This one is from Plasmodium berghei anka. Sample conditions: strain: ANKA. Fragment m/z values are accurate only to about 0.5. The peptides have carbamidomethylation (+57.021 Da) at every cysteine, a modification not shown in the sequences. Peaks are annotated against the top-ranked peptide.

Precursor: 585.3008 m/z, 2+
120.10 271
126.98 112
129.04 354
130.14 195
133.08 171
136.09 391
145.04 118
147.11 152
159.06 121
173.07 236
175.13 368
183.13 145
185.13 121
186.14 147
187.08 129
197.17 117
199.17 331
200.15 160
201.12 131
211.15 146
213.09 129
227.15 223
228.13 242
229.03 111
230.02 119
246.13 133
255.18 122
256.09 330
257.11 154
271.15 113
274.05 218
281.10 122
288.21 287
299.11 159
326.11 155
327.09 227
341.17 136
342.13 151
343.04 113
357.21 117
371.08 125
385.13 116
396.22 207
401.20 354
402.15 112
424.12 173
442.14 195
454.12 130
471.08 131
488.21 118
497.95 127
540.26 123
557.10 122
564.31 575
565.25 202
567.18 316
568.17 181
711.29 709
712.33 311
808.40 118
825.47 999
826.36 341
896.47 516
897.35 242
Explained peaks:
mz,ion
175.13,y1 +R
288.21,y2 +I
401.20,y3 +I
564.31,y4 +Y
711.29,y5 +F
825.47,y6 +N
896.47,y7 +A
173.07,b2 +N[Deamidated]G
274.05,b3 +T
271.15,y2-NH3
808.40,y6-NH3
256.09,b3-H2O
327.09,b4-H2O
442.14,b5-NH3
145.04,a2
246.13,a3
120.10,imm(F)
136.09,imm(Y)
402.15,y3 iso1
565.25,y4 iso1
712.33,y5 iso1
826.36,y6 iso1
897.35,y7 iso1
Call: N[Deamidated]GTANFYIIR (confidence 99%)
Calculated monoisotopic mass: 1168.5877 Da
Error: -0.5 ppm
Intensity explained: 53%
Stretches of unproven order: N1-G2